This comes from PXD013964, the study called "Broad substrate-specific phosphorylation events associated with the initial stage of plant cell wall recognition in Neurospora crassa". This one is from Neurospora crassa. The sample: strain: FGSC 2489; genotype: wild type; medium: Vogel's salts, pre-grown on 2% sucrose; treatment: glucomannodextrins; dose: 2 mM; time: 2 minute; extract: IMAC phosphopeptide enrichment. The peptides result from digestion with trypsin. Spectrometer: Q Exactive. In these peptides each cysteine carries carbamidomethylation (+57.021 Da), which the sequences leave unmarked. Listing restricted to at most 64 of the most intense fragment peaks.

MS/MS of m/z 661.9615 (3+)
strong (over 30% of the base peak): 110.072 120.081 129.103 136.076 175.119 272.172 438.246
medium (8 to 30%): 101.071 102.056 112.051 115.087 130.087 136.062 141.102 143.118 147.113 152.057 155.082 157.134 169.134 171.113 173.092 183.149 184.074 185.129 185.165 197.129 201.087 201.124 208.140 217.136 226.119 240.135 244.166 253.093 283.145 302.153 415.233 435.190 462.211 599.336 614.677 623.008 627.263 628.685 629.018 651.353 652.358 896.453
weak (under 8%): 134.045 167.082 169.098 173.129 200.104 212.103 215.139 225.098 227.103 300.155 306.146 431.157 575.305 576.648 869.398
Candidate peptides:
  [-17.0265]-QSPGHHIELVDDHPS[+79.9663]PR [good]
Formula: C82H123N26O30P
Calculated mass: 1982.8636 Da
Share of listed intensity explained: 23%
Backbone bonds with an ion: 4 of 16
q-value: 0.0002
Order not fixed by the main ion series: Q1-H6, I7-E8, L9-S15
Peak assignments:
110.072 Imm-H
272.172 y2
438.246 y4-H3PO4
175.119 y1
102.056 Imm-E
101.071 Imm-Q
627.263 b6
869.398 b8
575.305 y5-H3PO4